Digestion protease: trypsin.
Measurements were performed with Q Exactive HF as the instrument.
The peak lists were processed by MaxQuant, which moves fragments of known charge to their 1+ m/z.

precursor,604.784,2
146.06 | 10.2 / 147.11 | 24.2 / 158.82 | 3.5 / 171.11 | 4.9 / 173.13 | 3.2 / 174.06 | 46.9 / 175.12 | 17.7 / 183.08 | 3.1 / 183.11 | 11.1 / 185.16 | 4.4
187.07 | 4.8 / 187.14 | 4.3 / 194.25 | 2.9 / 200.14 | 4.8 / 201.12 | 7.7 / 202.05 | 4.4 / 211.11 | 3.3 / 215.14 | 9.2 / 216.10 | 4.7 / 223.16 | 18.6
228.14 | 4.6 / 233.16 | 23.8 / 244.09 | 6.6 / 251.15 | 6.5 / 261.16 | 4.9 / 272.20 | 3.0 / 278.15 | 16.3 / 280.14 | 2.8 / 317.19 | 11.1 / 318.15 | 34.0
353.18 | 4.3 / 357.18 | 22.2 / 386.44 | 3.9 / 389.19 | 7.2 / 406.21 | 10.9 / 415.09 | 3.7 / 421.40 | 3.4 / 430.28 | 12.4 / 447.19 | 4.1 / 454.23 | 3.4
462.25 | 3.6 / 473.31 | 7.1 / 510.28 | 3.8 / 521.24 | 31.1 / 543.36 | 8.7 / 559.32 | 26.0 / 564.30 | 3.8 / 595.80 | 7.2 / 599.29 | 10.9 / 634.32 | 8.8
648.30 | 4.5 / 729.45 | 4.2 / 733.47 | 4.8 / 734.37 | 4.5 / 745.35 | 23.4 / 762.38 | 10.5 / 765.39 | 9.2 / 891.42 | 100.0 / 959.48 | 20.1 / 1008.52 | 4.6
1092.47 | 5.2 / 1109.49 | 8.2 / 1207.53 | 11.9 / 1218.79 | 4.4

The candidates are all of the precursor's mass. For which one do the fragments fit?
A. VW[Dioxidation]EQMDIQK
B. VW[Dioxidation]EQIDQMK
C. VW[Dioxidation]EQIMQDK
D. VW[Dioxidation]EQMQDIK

Option B. Matched ions (b and y): 7 for A, 10 for B, 8 for C and 7 for D.

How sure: 90%
Peak assignments: {"147.11": "y1", "216.10": "int DQ-CO", "244.09": "int DQ", "278.15": "y2", "318.15": "b2", "357.18": "int QID", "389.19": "y3-NH3", "406.21": "y3", "447.19": "b3", "521.24": "y4", "634.32": "y5", "745.35": "y6-NH3", "762.38": "y6", "891.42": "y7", "1092.47": "y8-NH3", "1109.49": "y8"}